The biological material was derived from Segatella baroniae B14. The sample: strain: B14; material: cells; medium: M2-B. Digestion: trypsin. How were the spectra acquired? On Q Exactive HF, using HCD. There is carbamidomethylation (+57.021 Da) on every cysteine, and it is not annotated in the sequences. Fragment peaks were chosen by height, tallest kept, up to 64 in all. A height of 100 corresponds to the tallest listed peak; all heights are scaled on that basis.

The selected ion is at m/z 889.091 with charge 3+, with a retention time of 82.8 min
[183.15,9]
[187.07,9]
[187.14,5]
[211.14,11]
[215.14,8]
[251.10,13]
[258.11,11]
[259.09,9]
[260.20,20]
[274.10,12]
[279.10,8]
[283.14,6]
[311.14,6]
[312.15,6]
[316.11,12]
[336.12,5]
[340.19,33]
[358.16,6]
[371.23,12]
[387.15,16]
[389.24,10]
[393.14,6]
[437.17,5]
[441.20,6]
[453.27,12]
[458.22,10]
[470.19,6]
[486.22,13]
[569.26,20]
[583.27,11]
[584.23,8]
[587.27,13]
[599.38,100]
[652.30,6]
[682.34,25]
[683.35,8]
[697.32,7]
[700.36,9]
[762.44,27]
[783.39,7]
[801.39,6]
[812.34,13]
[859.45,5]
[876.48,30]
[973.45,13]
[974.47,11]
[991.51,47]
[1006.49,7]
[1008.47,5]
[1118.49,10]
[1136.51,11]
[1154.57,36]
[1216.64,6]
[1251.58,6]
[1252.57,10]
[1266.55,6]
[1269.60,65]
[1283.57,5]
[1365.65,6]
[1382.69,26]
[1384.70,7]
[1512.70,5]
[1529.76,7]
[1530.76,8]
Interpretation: AGEEVTITGDYFLDYDNYPLEIK, very strong
Modified residues: none
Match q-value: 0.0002
From protein: Putative lipoprotein (PBR_0365, D8DY16)
Organism: Segatella baroniae
Neutral mass: 2664.251 Da
Residues the ladder does not order: A1-E3, G9-D10, P19-L20, I22-K23
Fragment ions:
[183.15,9] int PL-CO
[187.07,9] int GE
[187.14,5] int TI-CO
[211.14,11] int PL
[215.14,8] int TI
[251.10,13] int DY-CO
[258.11,11] b3
[259.09,9] int EE
[260.20,20] y2
[274.10,12] int TGD
[279.10,8] int DY
[283.14,6] int YF-CO
[311.14,6] int YF
[312.15,6] unknown
[316.11,12] int GEE
[336.12,5] int GDY
[340.19,33] int PLE
[358.16,6] int EEV
[371.23,12] y3-H2O
[387.15,16] b4
[389.24,10] y3
[393.14,6] int YDN
[437.17,5] int TGDY
[441.20,6] unknown
[453.27,12] int PLEI
[458.22,10] a5
[470.19,6] unknown
[486.22,13] b5
[569.26,20] b6-H2O
[583.27,11] unknown
[584.23,8] unknown
[587.27,13] b6
[599.38,100] y5
[652.30,6] unknown
[682.34,25] b7-H2O
[683.35,8] unknown
[697.32,7] unknown
[700.36,9] b7
[762.44,27] y6
[783.39,7] b8-H2O
[801.39,6] b8
[812.34,13] unknown
[859.45,5] y7-NH3
[876.48,30] y7
[973.45,13] b10
[974.47,11] unknown
[991.51,47] y8
[1006.49,7] unknown
[1008.47,5] unknown
[1118.49,10] b11-H2O
[1136.51,11] b11
[1154.57,36] y9
[1216.64,6] unknown
[1251.58,6] y10-H2O
[1252.57,10] y10-NH3
[1266.55,6] unknown
[1269.60,65] y10
[1283.57,5] b12
[1365.65,6] y11-NH3
[1382.69,26] y11
[1384.70,7] unknown
[1512.70,5] unknown
[1529.76,7] y12
[1530.76,8] y12 isotope